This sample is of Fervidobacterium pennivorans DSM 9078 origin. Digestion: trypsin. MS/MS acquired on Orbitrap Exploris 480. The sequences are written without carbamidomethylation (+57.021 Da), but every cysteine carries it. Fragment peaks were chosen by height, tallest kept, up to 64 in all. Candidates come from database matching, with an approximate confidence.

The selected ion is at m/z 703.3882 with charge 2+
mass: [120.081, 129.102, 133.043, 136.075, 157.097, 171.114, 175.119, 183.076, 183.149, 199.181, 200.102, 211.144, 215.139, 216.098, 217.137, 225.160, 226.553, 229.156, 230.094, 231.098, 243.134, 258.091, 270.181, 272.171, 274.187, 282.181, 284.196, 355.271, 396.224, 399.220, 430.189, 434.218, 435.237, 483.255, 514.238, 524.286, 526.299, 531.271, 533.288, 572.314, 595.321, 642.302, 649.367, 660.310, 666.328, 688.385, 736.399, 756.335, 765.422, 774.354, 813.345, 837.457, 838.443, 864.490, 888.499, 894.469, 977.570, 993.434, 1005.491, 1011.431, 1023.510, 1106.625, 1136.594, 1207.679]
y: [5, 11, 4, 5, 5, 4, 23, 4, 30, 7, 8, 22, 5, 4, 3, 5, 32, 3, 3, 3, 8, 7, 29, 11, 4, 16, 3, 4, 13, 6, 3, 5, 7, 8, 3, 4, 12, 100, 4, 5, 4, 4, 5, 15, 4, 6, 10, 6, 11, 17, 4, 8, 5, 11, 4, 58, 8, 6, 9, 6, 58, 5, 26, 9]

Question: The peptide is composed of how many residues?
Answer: Peptide length = 13 residues.

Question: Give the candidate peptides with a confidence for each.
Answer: VGIIEGTSTIYPR, 99%

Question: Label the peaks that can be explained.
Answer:
175.119: y1 +R
272.171: y2 +P
435.237: y3 +Y
649.367: y5 +TI
736.399: y6 +S
894.469: y8 +GT
1023.510: y9 +E
1136.594: y10 +I
157.097: b2 +VG
270.181: b3 +I
1005.491: y9-H2O
129.102: a2
284.196: internal GII
136.075: imm. Y

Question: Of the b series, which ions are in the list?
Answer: b2 and b3.

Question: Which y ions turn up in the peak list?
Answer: y1, y2, y3, y5, y6, y8, y9 and y10.

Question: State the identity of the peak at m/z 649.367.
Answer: Ion: y5. m/z: 649.367. Corresponds to the last 5 residues (TIYPR), charge 1+.

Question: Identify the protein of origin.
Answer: Dehydrogenase (Ferpe_2053, H9UF06), residues 238 to 250.